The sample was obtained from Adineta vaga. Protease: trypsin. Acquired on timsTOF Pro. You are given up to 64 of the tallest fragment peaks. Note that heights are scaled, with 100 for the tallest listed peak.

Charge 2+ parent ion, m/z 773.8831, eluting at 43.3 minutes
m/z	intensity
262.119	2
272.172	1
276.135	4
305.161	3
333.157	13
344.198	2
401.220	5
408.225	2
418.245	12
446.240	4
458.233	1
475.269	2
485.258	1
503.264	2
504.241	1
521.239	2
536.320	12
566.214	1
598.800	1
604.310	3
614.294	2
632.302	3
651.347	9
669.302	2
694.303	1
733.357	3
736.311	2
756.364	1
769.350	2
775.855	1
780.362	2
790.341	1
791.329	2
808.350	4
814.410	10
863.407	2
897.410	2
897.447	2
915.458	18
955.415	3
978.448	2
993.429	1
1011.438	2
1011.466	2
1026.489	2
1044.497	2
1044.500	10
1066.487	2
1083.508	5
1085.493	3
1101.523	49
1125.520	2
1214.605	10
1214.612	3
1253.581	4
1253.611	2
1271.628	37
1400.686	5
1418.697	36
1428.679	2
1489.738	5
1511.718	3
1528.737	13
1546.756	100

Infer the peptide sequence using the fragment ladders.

The 2+ precursor at m/z 773.8831 corresponds to a neutral mass of 1545.752 Da.

y fragments, read from the C-terminus, starting with one water and one proton (19.018):
y(n) 408.225: +389.207 = a gap, left open
y(n) 536.320: +128.095 = K
y(n) 651.347: +115.027 = D
y(n) 814.410: +163.063 = Y
y(n) 915.458: +101.048 = T
y(n) 1044.500: +129.042 = E
y(n) 1101.523: +57.023 = G
y(n) 1214.605: +113.082 = L/I
y(n) 1271.628: +57.023 = G
y(n) 1418.697: +147.069 = F
y(n) 1489.738: +71.041 = A
End of the y ladder to MH+: 57.02 = G

Reading the b ions from the N-terminus, with a proton (1.007) as the start:
b(n) 276.135: +275.128 = tentatively F + Q, or K + M(+15.99), order unknown
b(n) 333.157: +57.022 = G
b(n) 446.240: +113.083 = L/I
b(n) 503.264: +57.024 = G
b(n) 632.302: +129.038 = E
b(n) 733.357: +101.055 = T
b(n) 1011.438: +278.081 = tentatively D + Y, or M + M(+15.99), order unknown
b(n) 1253.581: +242.143 = tentatively E + L/I, or K + N, order unknown
Subtract the last b ion from the whole peptide (MH+, less water): 275.17 = tentatively F + K, order unknown

From b 1253.581, y 408.225 and the neutral mass: 114.04 = N

Putting the steps together: GAFGLGETYDKN[gap 275.17]. This is not a full sequence. Read L as L or I.

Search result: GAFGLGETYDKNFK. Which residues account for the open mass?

FK accounts for the 275.17 gap (calc. 275.163).
Total: 1545.746 Da calculated, 1545.752 Da from the precursor.

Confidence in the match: 99%
Assigned peaks:
262.12,internal-NF
276.14,b3+
305.16,a4+
333.16,b4+
408.23,y3+
418.25,a5+
446.24,b5+
458.23,y7++
475.27,a6+
503.26,b6+
521.24,internal-YDKN
536.32,y4+
598.80,y10-H2O++
604.31,a7+
614.29,b7-H2O+
632.30,b7+
651.35,y5+
733.36,b8+
814.41,y6+
897.45,y7-H2O+
915.46,y7+
993.43,b10-H2O+
1011.44,b10+
1026.49,y8-H2O+
1044.50,y8+
1083.51,y9-H2O+
1101.52,y9+
1214.61,y10+
1253.58,b12+
1253.61,y11-H2O+
1271.63,y11+
1400.69,y12-H2O+
1418.70,y12+
1489.74,y13+
1546.76,prec+